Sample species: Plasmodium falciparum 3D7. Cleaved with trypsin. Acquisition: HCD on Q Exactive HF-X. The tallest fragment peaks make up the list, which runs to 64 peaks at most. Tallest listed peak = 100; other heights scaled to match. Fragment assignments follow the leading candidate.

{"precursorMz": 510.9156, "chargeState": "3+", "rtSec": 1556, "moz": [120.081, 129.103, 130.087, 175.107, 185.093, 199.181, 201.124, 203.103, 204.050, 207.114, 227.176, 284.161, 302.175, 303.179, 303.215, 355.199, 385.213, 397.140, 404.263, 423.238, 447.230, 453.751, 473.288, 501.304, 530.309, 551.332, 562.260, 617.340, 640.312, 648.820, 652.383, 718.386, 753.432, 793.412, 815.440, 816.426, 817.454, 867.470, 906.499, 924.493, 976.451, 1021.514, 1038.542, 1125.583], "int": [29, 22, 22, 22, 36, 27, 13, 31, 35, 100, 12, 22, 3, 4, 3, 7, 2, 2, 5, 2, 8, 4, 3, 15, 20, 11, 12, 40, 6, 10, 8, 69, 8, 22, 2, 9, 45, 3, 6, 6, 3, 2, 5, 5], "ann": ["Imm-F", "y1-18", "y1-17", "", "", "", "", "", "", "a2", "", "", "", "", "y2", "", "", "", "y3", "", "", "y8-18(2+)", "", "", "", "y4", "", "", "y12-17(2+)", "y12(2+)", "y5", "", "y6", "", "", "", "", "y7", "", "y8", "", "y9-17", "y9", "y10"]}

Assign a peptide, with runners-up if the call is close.
SFGNSNGNTTFTRK
Match confidence: near certain

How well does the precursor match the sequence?
That is an error of +1.8 ppm, since the calculated m/z is 510.9147.

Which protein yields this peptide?
FoP domain-containing protein, putative (PF3D7_0519700, C0H4F1), residues 94 to 107.